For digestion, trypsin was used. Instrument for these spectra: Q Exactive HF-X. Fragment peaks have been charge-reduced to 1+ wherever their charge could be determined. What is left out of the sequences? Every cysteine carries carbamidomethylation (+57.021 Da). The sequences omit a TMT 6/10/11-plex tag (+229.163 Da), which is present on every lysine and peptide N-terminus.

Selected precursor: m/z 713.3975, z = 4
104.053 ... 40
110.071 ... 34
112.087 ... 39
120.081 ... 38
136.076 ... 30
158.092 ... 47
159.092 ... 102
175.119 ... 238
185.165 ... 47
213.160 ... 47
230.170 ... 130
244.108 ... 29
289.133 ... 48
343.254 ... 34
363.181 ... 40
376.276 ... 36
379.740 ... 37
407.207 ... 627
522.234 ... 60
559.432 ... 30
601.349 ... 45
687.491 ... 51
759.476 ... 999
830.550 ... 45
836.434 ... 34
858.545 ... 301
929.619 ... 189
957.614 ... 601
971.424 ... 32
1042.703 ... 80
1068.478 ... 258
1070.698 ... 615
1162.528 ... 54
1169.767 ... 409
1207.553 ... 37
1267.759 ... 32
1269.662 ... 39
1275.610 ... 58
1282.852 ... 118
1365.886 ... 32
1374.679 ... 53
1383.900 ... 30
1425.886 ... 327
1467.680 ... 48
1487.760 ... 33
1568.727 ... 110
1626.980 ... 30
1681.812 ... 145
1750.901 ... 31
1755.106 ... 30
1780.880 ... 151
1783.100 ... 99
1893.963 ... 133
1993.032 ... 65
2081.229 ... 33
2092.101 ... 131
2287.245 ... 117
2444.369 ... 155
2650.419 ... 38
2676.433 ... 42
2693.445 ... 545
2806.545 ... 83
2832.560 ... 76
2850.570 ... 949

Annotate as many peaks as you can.
M immonium = 104.05, R-NH3 immonium = 112.09, F immonium = 120.08, y1-NH3 = 158.09, W immonium = 159.09, y1 = 175.12, int(VI-CO) = 185.17, int(VI) = 213.16, whole tag = 230.17, int(GW) = 244.11, y2-NH3 = 289.13, y3 = 407.21, y4 = 522.23, a1 = 559.43, b3 = 759.48, a4 = 830.55, b4 = 858.55, a5 = 929.62, b5 = 957.61, y9 = 971.42, a6 = 1042.70, y10 = 1068.48, b6 = 1070.70, b7 = 1169.77, y11-NH3 = 1207.55, b8 = 1282.85, b9-H2O = 1365.89, b9 = 1383.90, y13 = 1467.68, y14 = 1568.73, y15 = 1681.81, a12 = 1755.11, y16 = 1780.88, b12 = 1783.10, y17 = 1893.96, y18 = 1993.03, b16 = 2081.23, y19 = 2092.10, b19 = 2444.37, prec = 2850.57

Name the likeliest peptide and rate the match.
KGDVVIVLTGWRPGSGFTN(deam)TMR, confident, 99%

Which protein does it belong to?
Pyruvate kinase PKM (PKM, P14618), residues 505 to 526.

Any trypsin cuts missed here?
1, located after K1.